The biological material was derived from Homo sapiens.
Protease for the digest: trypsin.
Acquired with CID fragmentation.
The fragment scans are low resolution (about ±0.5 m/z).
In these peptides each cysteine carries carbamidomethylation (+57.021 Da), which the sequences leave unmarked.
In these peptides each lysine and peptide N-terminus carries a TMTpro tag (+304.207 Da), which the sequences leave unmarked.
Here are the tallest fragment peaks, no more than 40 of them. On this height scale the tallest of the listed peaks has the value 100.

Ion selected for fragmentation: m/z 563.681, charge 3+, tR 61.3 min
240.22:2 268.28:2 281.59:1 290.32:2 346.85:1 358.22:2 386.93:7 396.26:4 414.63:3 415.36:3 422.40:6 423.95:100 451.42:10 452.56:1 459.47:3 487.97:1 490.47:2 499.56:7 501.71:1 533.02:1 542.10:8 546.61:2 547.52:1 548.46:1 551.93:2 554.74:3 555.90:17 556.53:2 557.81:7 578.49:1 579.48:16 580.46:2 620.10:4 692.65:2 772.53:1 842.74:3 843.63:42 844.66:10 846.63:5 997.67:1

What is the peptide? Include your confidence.
APELGAPGIQK
P(correct): 0.99
Next best: none in contention

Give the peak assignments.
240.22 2 unknown
268.28 2 unknown
281.59 1 unknown
290.32 2 unknown
346.85 1 unknown
358.22 2 unknown
386.93 7 b5++
396.26 4 unknown
414.63 3 unknown
415.36 3 unknown
422.40 6 b6++
423.95 100 y5++
451.42 10 y1
452.56 1 y1 iso1
459.47 3 y6++
487.97 1 unknown
490.47 2 b8-H2O++
499.56 7 b8++
501.71 1 unknown
533.02 1 unknown
542.10 8 unknown
546.61 2 unknown
547.52 1 unknown
548.46 1 unknown
551.93 2 unknown
554.74 3 unknown
555.90 17 b9++
556.53 2 unknown
557.81 7 parent-H2O+++
578.49 1 unknown
579.48 16 y2
580.46 2 y2 iso1
620.10 4 b10++
692.65 2 unknown
772.53 1 b5
842.74 3 unknown
843.63 42 b6
844.66 10 b6 iso1
846.63 5 y5
997.67 1 b8

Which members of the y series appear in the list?
y1, y2, y5 and y6.